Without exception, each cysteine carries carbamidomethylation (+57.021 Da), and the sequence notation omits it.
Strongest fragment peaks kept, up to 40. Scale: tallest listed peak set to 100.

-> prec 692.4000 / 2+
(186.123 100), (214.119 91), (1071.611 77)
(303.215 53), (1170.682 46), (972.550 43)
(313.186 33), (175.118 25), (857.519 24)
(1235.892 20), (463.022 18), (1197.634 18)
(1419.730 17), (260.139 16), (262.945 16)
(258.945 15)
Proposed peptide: NVVVDNLIVDKR, 99%
Modifications: none | Molecular formula: C60H106N18O19 | Monoisotopic mass: 1382.7882 Da | Mass error: -2.0 ppm | Explained intensity: 81% | Cleavages seen: 6 of 11
Assigned peaks: 175.118 is y1 | 186.123 is a2 | 214.119 is b2 | 303.215 is y2 | 313.186 is b3 | 857.519 is y7 | 972.550 is y8 | 1071.611 is y9 | 1170.682 is y10

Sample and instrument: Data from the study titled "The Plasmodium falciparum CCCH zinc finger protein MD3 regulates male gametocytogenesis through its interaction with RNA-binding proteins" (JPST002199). The sample: organism: Plasmodium falciparum. Enzyme: trypsin. Which fragmentation method? HCD.